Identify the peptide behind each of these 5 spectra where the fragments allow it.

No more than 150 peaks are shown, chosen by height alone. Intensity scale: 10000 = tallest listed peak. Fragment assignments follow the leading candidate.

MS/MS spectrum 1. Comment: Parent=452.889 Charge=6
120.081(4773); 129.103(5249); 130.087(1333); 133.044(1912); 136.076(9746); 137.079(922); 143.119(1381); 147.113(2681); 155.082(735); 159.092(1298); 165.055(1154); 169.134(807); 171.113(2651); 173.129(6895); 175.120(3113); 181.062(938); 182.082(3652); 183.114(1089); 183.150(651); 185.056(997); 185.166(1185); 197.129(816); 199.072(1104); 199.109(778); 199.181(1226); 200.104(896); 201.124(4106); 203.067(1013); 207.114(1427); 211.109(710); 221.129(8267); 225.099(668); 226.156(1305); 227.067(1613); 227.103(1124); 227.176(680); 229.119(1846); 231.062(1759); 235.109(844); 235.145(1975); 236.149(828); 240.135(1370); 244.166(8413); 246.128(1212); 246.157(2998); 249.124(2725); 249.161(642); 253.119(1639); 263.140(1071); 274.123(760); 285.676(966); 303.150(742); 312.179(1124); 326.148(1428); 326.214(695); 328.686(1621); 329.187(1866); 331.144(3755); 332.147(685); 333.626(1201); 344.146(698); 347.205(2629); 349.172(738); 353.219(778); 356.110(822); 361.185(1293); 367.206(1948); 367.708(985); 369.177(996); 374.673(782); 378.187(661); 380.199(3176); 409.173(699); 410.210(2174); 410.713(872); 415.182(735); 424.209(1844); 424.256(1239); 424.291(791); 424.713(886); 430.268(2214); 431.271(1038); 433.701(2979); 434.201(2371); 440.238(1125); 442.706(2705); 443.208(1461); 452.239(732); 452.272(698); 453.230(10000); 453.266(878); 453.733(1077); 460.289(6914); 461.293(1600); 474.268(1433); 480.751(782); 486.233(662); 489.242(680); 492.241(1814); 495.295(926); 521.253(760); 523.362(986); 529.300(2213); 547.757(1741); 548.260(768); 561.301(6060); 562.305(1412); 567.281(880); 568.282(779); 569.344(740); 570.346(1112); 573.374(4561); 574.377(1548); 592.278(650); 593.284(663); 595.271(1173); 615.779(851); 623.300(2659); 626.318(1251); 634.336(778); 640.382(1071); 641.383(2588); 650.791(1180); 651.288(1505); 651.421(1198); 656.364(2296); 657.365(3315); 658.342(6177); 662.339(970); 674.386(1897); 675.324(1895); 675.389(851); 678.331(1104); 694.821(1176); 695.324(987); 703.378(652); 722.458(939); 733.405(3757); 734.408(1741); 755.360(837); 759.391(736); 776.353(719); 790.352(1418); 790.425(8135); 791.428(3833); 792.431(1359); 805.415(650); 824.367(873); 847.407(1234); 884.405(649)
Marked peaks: 147.113: y1, 349.172: y3, 486.233: y4, 824.367: y8, 595.271: y11(2+), 694.821: y13(2+), 776.353: y14(2+), 201.124: b2, 662.339: b13(2+), 129.103: y1-H2O, 130.087: y1-NH3, 235.109: y4-NH3(2+), 650.791: y12-NH3(2+), 183.114: b2-H2O, 173.129: a2, 136.076: Imm-Y, 137.079: Imm-Y M+1, 651.288: y12-NH3(2+) M+1, 695.324: y13(2+) M+1
Call: SLPSGSHQGPVIYAQLDHSGGHHSDK selected as M+1
Posterior probability: 0.60

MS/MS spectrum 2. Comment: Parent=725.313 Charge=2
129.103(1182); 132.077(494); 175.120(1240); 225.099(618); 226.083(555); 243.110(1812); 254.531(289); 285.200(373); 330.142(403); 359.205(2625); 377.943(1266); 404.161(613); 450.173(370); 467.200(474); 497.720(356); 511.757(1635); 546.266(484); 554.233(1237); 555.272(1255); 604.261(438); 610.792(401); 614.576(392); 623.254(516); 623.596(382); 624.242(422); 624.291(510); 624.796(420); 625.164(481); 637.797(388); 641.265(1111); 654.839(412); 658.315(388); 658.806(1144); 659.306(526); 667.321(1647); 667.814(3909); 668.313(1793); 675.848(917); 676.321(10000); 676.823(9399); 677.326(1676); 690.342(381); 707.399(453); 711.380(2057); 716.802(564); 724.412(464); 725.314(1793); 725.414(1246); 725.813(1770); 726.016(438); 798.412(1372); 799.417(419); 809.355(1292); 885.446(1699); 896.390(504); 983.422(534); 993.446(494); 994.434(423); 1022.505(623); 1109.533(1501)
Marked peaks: 175.120: y1, 359.205: y3, 809.355: y7, 896.390: y8, 983.422: y9, 604.261: y11(2+), 243.110: b2, 330.142: b3, 467.200: b4, 554.233: b5, 641.265: b6, 711.380: y7-H3PO4, 798.412: y8-H3PO4, 885.446: y9-H3PO4, 1022.505: y10-H3PO4, 511.757: y10-H3PO4(2+), 1109.533: y11-H3PO4, 555.272: y11-H3PO4(2+), 225.099: b2-H2O, 226.083: b2-NH3, 450.173: b4-NH3, 623.254: b6-H2O, 624.242: b6-NH3, 993.446: b10-H3PO4, 676.321: precursor-H3PO4(2+), 716.802: precursor-NH3(2+), 725.314: precursor(2+), 676.823: precursor-H3PO4(2+) M+1, 677.326: precursor-H3PO4(2+) M+2, 725.813: precursor(2+) M+1, 799.417: y8-H3PO4 M+1
Call: NQSHSSPSVS[+79.9663]PSR
Posterior probability: 0.90
Also possible: NQSHSSPS[+79.9663]VSPSR 0.10
Localization is not certain.

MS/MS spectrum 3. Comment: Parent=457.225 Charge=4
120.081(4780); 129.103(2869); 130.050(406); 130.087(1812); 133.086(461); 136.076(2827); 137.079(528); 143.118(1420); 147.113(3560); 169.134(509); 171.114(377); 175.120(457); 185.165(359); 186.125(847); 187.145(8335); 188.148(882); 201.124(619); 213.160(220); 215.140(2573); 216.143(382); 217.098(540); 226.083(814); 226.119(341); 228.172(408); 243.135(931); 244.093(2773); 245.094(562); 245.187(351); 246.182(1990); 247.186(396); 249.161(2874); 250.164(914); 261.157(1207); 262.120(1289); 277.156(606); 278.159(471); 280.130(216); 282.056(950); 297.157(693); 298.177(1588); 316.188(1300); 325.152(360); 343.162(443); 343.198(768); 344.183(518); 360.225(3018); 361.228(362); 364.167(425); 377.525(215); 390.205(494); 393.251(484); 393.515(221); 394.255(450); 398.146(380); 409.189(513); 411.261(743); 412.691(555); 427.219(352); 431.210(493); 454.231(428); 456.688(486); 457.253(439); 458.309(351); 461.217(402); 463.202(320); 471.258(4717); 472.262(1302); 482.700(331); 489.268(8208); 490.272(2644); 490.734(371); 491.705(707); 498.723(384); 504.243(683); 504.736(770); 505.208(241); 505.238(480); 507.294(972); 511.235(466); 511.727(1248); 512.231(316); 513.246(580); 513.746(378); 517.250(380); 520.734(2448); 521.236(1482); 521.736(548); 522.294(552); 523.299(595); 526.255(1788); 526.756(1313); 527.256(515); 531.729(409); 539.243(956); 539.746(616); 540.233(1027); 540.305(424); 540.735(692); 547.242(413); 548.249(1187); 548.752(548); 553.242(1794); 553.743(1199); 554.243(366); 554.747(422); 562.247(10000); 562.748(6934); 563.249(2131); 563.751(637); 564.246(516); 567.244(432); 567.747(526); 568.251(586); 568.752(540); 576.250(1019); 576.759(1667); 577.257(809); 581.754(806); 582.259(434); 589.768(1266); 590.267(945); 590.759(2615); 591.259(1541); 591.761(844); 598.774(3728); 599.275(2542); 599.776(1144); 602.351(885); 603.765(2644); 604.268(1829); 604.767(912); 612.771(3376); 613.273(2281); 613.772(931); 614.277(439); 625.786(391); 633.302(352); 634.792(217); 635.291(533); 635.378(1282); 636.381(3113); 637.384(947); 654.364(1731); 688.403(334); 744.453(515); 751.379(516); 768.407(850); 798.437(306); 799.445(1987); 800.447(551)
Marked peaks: 147.113: y1, 246.182: y2, 360.225: y3, 489.268: y4, 602.351: y5, 634.792: y11(2+), 215.140: b2, 316.188: b3, 129.103: y1-H2O, 130.087: y1-NH3, 228.172: y2-H2O, 343.198: y3-NH3, 471.258: y4-H2O, 576.250: y10-H2O(2+), 625.786: y11-H2O(2+), 298.177: b3-H2O, 411.261: b4-H2O, 540.305: b5-H2O, 187.145: a2, 325.152: int(ENV-H2O), 343.162: int(ENV), 344.183: int(TLE), 188.148: a2 M+1, 216.143: b2 M+1, 247.186: y2 M+1, 361.228: y3 M+1, 472.262: y4-H2O M+1, 490.272: y4 M+1
Call: TITLEVEPSDTIENVK plus a calcium ion in place of two protons (+37.947 Da), site not determined
Posterior probability: 0.40

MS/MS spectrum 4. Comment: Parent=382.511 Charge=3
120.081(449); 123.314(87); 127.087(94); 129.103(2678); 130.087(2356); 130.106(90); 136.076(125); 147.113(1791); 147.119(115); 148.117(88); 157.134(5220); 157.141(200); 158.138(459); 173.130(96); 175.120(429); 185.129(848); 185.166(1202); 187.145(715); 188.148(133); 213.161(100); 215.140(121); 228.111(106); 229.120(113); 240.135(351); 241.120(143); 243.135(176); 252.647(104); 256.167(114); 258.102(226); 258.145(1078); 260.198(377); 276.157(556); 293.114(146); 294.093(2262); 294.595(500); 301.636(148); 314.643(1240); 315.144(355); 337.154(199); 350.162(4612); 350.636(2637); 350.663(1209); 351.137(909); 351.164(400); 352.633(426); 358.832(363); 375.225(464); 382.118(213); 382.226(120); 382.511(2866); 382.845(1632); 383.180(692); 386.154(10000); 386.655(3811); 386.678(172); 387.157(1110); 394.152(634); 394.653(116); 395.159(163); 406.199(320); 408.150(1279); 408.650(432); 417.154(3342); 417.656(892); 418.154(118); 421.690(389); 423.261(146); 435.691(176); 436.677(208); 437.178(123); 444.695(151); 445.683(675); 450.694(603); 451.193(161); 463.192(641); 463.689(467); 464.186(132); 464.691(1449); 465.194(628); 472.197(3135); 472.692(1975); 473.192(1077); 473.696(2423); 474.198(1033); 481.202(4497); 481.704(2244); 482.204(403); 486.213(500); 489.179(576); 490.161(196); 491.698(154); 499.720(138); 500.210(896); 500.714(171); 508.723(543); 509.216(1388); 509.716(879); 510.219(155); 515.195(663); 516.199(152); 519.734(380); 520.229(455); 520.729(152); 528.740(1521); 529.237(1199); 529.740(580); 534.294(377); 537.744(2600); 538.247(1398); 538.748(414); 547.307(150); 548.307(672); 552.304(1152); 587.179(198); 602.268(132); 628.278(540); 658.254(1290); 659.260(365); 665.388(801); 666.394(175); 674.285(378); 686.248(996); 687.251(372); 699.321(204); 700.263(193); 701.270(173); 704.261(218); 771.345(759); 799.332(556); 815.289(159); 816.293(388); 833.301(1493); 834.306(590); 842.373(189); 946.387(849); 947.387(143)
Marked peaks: 147.113: y1, 276.157: y2, 375.225: y3, 445.683: y8(2+), 481.202: y9(2+), 537.744: y10(2+), 358.832: y10(3+), 185.129: b2, 256.167: b3, 129.103: y1-H2O, 130.087: y1-NH3, 258.145: y2-H2O, 436.677: y8-H2O(2+), 472.197: y9-H2O(2+), 472.692: y9-NH3(2+), 528.740: y10-H2O(2+), 157.134: a2, 382.511: precursor(3+), 136.076: Imm-Y, 130.106: y1-H2O M+1, 148.117: y1 M+1, 158.138: a2 M+1, 382.845: precursor(3+) M+1, 383.180: precursor(3+) M+2, 437.178: y8-H2O(2+) M+1, 473.192: y9-NH3(2+) M+1, 481.704: y9(2+) M+1, 482.204: y9(2+) M+2, 529.237: y10-H2O(2+) M+1, 529.740: y10-H2O(2+) M+2, 538.247: y10(2+) M+1, 538.748: y10(2+) M+2
Call: ALAAAGYDVEK, carrying a calcium ion in place of two protons (+37.947 Da) at an undetermined site
Posterior probability: 0.90

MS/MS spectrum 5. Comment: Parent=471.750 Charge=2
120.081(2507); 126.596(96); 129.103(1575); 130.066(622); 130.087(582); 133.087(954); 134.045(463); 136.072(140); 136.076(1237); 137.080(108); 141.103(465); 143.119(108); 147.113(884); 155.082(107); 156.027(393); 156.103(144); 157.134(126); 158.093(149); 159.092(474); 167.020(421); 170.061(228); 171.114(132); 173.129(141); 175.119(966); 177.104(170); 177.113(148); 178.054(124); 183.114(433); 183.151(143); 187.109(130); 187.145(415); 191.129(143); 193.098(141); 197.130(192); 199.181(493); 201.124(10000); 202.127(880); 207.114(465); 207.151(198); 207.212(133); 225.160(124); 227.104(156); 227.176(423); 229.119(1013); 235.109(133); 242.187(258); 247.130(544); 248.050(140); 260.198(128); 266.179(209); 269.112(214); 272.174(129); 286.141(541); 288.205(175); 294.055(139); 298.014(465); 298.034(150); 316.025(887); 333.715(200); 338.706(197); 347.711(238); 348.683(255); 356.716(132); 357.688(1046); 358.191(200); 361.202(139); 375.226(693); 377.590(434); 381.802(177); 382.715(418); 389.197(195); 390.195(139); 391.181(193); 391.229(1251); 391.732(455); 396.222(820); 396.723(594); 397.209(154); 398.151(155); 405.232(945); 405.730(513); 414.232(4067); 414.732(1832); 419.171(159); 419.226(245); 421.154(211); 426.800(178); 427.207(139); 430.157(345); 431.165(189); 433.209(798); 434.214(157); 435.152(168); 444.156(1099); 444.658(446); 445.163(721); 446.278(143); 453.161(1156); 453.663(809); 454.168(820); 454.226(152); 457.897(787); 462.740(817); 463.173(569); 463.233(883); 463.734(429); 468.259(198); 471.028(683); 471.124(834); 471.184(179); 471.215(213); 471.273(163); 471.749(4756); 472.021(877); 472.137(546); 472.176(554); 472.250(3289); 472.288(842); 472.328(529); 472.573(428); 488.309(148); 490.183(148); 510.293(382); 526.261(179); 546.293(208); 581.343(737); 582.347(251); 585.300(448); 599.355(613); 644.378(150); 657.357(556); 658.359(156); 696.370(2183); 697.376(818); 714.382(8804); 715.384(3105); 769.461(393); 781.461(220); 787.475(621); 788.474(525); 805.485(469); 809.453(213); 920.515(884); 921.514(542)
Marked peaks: 156.027: y1, 269.112: y2, 397.209: y3, 510.293: y4, 657.357: y5, 714.382: y6, 414.232: y7(2+), 229.119: b2, 286.141: b3, 433.209: b4, 546.293: b5, 787.475: b7, 696.370: y6-H2O, 809.453: y7-H2O, 405.232: y7-H2O(2+), 769.461: b7-H2O, 201.124: a2, 462.740: precursor-H2O(2+), 463.233: precursor-NH3(2+), 471.749: precursor(2+), 143.119: int(IG-CO), 171.114: int(IG), 242.187: int(IK), 446.278: int(GFIK), 120.081: Imm-F, 202.127: a2 M+1, 405.730: y7-H2O(2+) M+1, 414.732: y7(2+) M+1, 434.214: b4 M+1, 463.734: precursor-NH3(2+) M+1, 658.359: y5 M+1, 697.376: y6-H2O M+1, 715.384: y6 M+1, 788.474: b7 M+1
Call: DIGFIKLD, carrying a sodium ion in place of a proton (+21.982 Da) at an undetermined site
Posterior probability: 0.90

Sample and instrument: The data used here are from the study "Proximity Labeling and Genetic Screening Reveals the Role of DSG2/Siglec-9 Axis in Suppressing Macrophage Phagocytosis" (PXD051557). Organism of origin: Homo sapiens. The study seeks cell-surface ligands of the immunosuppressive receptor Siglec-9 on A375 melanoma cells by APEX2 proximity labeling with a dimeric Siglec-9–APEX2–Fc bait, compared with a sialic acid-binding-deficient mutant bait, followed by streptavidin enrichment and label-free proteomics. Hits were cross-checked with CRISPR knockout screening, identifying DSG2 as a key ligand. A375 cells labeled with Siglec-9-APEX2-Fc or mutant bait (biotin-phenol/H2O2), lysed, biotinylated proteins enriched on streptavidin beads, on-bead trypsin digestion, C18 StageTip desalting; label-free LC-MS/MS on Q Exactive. Conditions of this sample: strain: A375 melanoma cell line; material: cells; extract: streptavidin enrichment of biotinylated proteins. The proteins underwent trypsin digestion. MS/MS on Q Exactive, fragmentation by HCD.